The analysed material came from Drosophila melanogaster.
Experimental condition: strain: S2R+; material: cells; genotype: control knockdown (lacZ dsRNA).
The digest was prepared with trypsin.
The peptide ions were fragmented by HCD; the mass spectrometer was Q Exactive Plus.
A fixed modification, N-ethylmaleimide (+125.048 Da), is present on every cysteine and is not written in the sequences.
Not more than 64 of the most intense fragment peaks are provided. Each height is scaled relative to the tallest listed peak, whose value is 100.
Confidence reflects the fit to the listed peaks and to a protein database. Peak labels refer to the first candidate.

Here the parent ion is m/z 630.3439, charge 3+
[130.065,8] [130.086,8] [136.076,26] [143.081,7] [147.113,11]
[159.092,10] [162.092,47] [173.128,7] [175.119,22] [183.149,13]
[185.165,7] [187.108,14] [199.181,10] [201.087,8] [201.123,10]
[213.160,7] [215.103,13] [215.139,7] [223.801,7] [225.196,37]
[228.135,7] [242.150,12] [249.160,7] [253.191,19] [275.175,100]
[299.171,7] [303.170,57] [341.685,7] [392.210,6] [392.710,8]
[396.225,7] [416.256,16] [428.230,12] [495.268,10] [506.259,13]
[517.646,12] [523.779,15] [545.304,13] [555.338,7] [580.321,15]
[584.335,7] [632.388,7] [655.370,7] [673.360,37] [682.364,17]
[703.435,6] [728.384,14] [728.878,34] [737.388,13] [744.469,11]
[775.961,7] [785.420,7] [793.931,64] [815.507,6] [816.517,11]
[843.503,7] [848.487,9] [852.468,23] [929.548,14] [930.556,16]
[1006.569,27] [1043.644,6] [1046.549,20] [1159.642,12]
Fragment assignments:
136.08,Imm-Y
159.09,Imm-W
175.12,y1
242.15,internal LQ
275.18,a2
303.17,b2
341.69,y6²⁺
416.26,b3
428.23,internal LQW
495.27,y9²⁺
523.78,y10²⁺
545.30,y5
580.32,y11²⁺
673.36,y12²⁺
682.36,y6
728.38,y13-H2O²⁺
728.88,y13-NH3²⁺
737.39,y13²⁺
785.42,y14-NH3²⁺
793.93,y14²⁺
852.47,y8
1046.55,y10
1159.64,y11
Top hit: [+26.0157]-IYLQWLGHGLHGEIAR (leaning)